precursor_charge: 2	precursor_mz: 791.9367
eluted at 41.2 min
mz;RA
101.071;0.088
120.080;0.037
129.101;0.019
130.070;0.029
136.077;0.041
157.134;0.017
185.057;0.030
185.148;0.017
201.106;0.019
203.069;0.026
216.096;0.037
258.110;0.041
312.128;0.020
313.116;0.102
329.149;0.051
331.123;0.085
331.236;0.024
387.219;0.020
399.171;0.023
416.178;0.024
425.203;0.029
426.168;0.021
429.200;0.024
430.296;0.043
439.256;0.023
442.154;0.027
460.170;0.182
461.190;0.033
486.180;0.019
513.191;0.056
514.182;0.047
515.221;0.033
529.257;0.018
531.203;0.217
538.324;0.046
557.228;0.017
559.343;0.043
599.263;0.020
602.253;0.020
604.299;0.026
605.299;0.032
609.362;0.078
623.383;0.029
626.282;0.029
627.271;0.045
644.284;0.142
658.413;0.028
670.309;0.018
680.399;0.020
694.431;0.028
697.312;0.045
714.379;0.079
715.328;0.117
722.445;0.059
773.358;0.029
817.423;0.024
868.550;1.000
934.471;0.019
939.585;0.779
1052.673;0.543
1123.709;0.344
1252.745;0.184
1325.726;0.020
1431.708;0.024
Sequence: DSQEALAPLVEVALK - firm
PTMs: none; Precursor mass error: -1.6 ppm; Intensity explained: 83%; Cleavages seen: 10 of 14; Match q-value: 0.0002; From protein: phosphoglucomutase (alpha-D-glucose-1,6-bisphosphate-dependent) (E5676_scaffold426G00420, A0A5D3E3W5); Protein positions: 551-565; Measured neutral mass: 1581.859 Da; Order not shown by the fragments: D1-S2, P8-L9, A13-K15
Fragment ions: immonium Q (101.071), y1-18 (129.101), b2-18 (185.057), b2 (203.069), internal-SQ (216.096), internal-QE (258.110), b3-18 (313.116), b3 (331.123), y3 (331.236), internal-SQEA (416.178), y4 (430.296), internal-PLVE (439.256), b4-18 (442.154), b4 (460.170), b5-18 (513.191), b5-17 (514.182), b5 (531.203), internal-PLVEV (538.324), y5 (559.343), internal-PLVEVA (609.362), b6-18 (626.282), b6-17 (627.271), b6 (644.284), y6 (658.413), b7-18 (697.312), b7 (715.328), y8 (868.550), y9 (939.585), y10 (1052.673), y11 (1123.709), y12 (1252.745)

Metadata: Source species: Cucumis melo var. momordica. Sample conditions: material: phloem sap extracellular vesicles. Proteolytic enzyme: trypsin. Note that the instrument was TripleTOF 5600.